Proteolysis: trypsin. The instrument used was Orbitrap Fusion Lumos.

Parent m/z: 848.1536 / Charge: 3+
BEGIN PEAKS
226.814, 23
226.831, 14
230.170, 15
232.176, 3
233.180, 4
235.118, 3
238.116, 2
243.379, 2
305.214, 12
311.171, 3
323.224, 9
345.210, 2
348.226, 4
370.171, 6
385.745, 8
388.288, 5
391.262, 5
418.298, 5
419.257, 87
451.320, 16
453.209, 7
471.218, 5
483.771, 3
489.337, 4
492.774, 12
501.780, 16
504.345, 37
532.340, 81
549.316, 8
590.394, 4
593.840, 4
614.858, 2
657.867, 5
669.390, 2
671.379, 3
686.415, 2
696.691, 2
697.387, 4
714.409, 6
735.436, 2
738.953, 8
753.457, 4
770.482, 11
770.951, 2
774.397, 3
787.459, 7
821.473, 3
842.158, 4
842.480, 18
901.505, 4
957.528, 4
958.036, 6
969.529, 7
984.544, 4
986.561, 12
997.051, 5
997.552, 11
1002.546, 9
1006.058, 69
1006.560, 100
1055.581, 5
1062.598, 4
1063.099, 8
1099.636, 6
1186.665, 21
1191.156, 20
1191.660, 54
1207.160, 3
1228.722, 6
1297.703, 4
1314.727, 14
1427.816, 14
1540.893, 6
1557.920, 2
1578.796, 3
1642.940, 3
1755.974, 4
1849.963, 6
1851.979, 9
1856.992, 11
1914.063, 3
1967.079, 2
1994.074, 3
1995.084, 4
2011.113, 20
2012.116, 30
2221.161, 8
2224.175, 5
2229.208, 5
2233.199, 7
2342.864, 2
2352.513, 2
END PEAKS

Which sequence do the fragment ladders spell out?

Since the precursor at m/z 848.1536 has charge 3+, its neutral mass is 2541.439 Da.

y series (read from the C-terminus; start 19.018, water plus a proton):
y1 451.320: +432.302 = K(+304.21)
y3 770.482: +319.162 = a gap that may be R + Y (this step gives no order)
y5 986.561: +216.079 = a gap that may be C + L/I, or D + T, or E + S (this step gives no order)
y6 1099.636: +113.075 = L/I
y7 1186.665: +87.029 = S
y8 1314.727: +128.062 = Q
y9 1427.816: +113.089 = L/I
y10 1540.893: +113.077 = L/I
y12 1755.974: +215.081 = a gap that may be N + T, or Q + S (this step gives no order)
y? 2011.113: +255.139 = an open gap
End of the y ladder to MH+: 531.33 = a gap that may be A + R, or L/I + N, or Q + V, after taking off the terminal +304.21 (this step gives no order)

Take a proton (1.007) as the start and read the b series from the N-terminus:
b1 419.257: +418.250 = N with the terminal +304.21
b2 532.340: +113.083 = L/I
b4 686.415: +154.075 = a gap that may be G + P (this step gives no order)
b5 787.459: +101.044 = T
b6 901.505: +114.046 = N
b7 1002.546: +101.041 = T
b9 1228.722: +226.176 = perhaps L/I + L/I

So far the sequence reads [TMTpro]-NL[154.075]TNTLLQSL[216.079][319.162]K[TMTpro], with masses in place of the unread parts. L is written for L/I.

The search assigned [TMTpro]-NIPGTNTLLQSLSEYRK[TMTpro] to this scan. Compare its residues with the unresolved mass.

- PG: calculated 154.074, observed 154.075
- SE: calculated 216.075, observed 216.079
- YR: calculated 319.164, observed 319.162
Whole peptide: calculated 2541.441 Da, measured 2541.439.

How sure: high
Fragment assignments: 305.214 (intact tag); 370.171 (PGTN internal); 385.745 (y3++); 391.262 (a1); 419.257 (b1); 451.320 (y1); 471.218 (PGTNT internal); 504.345 (a2); 532.340 (b2); 590.394 (y2-NH3); 593.840 (y7++); 657.867 (y8++); 669.390 (b4-NH3); 686.415 (b4); 714.409 (y9++); 753.457 (y3-NH3); 770.482 (y3); 770.951 (y10++); 787.459 (b5); 821.473 (y11++); 842.158 (p-H2O+++); 842.480 (p-NH3+++); 901.505 (b6); 957.528 (y14++); 958.036 (y14++ M+1); 969.529 (y5-NH3); 984.544 (b7-H2O); 986.561 (y5); 997.051 (y15-H2O++); 997.552 (y15-NH3++); 1002.546 (b7); 1006.058 (y15++); 1006.560 (y15++ M+1); 1062.598 (y16++); 1063.099 (y16++ M+1); 1099.636 (y6); 1186.665 (y7); 1228.722 (b9); 1297.703 (y8-NH3); 1314.727 (y8); 1427.816 (y9); 1540.893 (y10); 1755.974 (y12); 1914.063 (y14); 1994.074 (y15-NH3); 1995.084 (y15-NH3 M+1); 2011.113 (y15); 2012.116 (y15 M+1)